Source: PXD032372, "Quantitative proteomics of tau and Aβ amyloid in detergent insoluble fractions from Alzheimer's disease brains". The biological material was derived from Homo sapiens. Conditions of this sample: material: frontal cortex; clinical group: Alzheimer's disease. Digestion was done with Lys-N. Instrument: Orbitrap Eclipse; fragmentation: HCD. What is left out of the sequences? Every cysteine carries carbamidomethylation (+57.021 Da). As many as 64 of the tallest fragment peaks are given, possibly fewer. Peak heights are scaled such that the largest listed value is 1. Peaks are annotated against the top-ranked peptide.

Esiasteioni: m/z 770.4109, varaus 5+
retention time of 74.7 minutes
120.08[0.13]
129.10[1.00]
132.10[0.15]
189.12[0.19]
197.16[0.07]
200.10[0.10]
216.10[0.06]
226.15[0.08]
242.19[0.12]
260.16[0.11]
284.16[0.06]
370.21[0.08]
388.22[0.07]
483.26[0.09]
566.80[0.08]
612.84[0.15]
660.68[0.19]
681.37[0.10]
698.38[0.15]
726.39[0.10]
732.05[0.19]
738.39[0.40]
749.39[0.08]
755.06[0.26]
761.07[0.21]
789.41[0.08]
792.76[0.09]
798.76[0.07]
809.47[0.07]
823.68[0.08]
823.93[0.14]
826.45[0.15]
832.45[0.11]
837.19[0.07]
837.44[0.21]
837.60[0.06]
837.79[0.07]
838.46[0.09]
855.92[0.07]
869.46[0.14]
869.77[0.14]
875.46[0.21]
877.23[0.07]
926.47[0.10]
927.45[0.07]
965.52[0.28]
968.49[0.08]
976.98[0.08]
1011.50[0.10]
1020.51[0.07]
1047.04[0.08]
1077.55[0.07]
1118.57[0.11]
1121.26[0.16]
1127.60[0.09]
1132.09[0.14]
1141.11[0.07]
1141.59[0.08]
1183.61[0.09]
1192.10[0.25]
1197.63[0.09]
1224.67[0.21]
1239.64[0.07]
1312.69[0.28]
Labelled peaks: 132.10 y1, 189.12 y2, 260.16 y3, 388.22 y4, 1224.67 y13, 612.84 y13^2, 242.19 b2, 660.68 b19^3, 1047.04 b20^2, 698.38 b20^3, 732.05 b21^3, 1141.11 b22^2, 761.07 b22^3, 1197.63 b23^2, 798.76 b23^3, 832.45 b24^3, 1312.69 b25^2, 875.46 b25^3, 1121.26 b33^3, 1239.64 b37^3, 370.21 y4-18, 869.46 y18-18^2, 1132.09 b22-18^2, 120.08 imm(F)
First choice: KIPKPGPRSGRFSCEPAGGLTSLTEPPKGPGFGVQAGL (confidence 90%)
Modifications: only the fixed ones
Chemical formula: C171H275N49O50S
Theoretical neutral mass: 3847.0203 Da
Precursor error: -0.6 ppm
Intensity explained: 39%
Bond coverage: 13 of 37
Organism: Homo sapiens
Residues whose order the peaks leave open: K1-I2, P3-G19, P26-G33